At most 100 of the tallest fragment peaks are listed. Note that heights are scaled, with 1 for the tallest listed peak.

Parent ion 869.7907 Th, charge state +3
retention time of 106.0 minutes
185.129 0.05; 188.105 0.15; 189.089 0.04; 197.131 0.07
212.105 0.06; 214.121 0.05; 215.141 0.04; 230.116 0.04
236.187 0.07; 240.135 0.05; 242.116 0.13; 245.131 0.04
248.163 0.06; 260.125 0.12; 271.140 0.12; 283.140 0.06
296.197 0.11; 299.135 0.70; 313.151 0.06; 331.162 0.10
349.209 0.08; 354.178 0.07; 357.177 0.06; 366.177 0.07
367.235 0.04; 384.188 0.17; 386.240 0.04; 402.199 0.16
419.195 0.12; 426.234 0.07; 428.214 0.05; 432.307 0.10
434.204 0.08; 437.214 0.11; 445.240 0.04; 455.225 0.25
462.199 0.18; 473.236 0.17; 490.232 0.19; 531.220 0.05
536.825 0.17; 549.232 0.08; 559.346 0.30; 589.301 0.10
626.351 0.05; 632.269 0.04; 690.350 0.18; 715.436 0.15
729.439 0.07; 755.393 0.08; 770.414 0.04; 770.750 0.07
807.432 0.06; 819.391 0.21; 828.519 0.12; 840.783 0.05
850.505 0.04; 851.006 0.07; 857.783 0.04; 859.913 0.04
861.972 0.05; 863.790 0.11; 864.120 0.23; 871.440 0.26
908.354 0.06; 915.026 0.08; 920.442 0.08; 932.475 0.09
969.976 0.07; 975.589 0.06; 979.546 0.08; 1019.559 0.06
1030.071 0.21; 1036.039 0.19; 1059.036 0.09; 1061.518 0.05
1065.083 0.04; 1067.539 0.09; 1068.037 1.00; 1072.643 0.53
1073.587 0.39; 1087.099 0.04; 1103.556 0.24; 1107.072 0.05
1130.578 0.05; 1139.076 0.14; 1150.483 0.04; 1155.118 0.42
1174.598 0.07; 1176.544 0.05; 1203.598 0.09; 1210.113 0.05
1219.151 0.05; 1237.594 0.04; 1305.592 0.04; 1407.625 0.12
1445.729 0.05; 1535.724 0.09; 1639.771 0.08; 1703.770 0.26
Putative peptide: [Delta:H(2)C(2)]-SGQYSTEELEKEKPFLGVPITTK
Confidence: 85%
Not ruled out: none of these (confidence 15%)
Monoisotopic mass: 2606.3479 Da; Error: +0.9 ppm; Explained intensity: 41%; Backbone bonds with an ion: 16 of 22; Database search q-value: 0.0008; Stretches of unproven order: S1-G2, L9-E10, K11-E12, G17-V18, P19-I20, T22-K23
Ion assignments: 248.163 y2+, 271.140 a3+, 299.135 b3+, 349.209 y3+, 367.235 int(LGVP), 386.240 int(KEK), 434.204 a4+, 462.199 b4+, 531.220 b5-H2O+, 536.825 y10++, 549.232 b5+, 559.346 y5+, 632.269 b6-H2O+, 715.436 y7+, 729.439 y13++, 770.414 y20+++, 770.750 y20+++ isotope, 828.519 y8+, 850.505 y15++, 851.006 y15++ isotope, 863.790 precursor-H2O+++, 864.120 precursor-NH3+++, 915.026 y16++, 975.589 y9+, 979.546 y17++, 1030.071 y18++, 1065.083 y19-NH3++, 1072.643 y10+, 1073.587 y19++, 1150.483 b10+, 1155.118 y20++, 1219.151 y21++, 1407.625 b12+, 1535.724 b13+

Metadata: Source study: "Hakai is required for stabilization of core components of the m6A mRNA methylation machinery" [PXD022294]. The specimen is from Drosophila melanogaster. Sample conditions: strain: S2R+; material: cells; silac mix: Hakai knockdown (heavy) vs lacZ control knockdown (light), forward. Protease: trypsin. Mass spectrometer Q Exactive Plus, fragmentation HCD.